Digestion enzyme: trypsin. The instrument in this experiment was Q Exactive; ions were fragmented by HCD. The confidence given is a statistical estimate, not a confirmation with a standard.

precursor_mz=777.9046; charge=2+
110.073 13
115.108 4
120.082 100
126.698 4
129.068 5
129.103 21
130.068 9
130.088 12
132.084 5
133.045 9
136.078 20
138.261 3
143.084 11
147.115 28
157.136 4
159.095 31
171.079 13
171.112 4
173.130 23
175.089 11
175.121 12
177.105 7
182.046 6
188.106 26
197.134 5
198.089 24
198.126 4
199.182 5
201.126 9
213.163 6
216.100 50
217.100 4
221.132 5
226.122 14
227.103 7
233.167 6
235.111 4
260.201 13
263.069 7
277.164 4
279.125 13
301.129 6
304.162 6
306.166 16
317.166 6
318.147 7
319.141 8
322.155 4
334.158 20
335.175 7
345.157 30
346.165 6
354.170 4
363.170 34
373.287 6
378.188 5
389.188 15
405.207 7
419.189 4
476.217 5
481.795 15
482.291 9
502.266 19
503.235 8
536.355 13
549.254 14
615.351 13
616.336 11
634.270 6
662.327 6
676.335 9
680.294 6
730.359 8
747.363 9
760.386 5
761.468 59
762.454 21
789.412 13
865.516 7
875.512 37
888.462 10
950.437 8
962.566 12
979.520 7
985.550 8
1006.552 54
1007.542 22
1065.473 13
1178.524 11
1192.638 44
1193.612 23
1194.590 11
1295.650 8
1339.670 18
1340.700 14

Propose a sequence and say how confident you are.
NTFWMNPQYLIK
Match probability: 0.99

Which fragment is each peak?
imm(F) 120.082
y1-H2O+ 129.103
y1-NH3+ 130.088
imm(Y) 136.078
y1+ 147.115
imm(W) 159.095
a2+ 188.106
b2-H2O+ 198.089
int(PQ-CO) 198.126
b2+ 216.100
int(PQ) 226.122
y2+ 260.201
int(FW-CO) 306.166
int(FW) 334.158
a3+ 335.175
b3-H2O+ 345.157
b3+ 363.170
y3+ 373.287
int(PQY) 389.188
int(NPQY) 503.235
y4+ 536.355
b4+ 549.254
b5+ 680.294
y6+ 761.468
y7+ 875.512
y8+ 1006.552
y9+ 1192.638

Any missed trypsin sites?
Count: 0.

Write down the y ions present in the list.
y1, y2, y3, y4, y6, y7, y8 and y9.